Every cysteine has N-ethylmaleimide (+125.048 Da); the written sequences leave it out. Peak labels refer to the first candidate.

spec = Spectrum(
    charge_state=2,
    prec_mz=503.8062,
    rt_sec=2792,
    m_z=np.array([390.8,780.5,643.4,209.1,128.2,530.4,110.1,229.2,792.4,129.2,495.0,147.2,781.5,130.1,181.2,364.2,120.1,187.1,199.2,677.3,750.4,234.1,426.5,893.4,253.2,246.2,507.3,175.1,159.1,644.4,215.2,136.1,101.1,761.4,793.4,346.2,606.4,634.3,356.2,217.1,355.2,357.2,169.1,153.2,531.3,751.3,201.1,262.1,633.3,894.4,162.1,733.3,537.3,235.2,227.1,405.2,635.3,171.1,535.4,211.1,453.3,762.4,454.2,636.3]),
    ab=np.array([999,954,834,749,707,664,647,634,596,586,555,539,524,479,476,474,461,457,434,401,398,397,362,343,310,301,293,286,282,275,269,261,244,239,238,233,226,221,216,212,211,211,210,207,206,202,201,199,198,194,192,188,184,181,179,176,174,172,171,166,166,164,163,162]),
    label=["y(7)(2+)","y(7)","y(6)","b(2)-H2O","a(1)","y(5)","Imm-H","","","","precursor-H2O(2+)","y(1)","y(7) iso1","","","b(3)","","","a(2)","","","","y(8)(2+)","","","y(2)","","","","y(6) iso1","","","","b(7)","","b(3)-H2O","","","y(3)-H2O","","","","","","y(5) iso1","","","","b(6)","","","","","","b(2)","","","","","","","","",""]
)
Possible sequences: {"(+42.01)-LAHLGVQVK": 0.75}

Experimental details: The study covers Homo sapiens and Mus musculus. The study asks whether disrupting selenocysteine metabolism upstream of GPX4 drives oxidative cell death, measuring protein S-cysteinylation. PSTK-knockout human HT-1080 cells and Txnrd1-knockout mouse Pfa1 cells were treated with or without buthionine sulfoximine to deplete glutathione, in the presence of liproxstatin-1, and cysteinylated, NEM-capped and unmodified cysteines were quantified in the same run. In situ TCA precipitation, lysis with NEM thiol blocking, acetone re-precipitation, in-gel trypsin digestion; C18 nanoLC 130-min gradient, Orbitrap Fusion Lumos with FAIMS (-40/-55/-70 V), DDA with HCD and ion-trap MS2. Peptides were generated by digestion with trypsin. How were the spectra acquired? On Orbitrap Fusion Lumos, using HCD. Fragment tolerance: 0.5 m/z.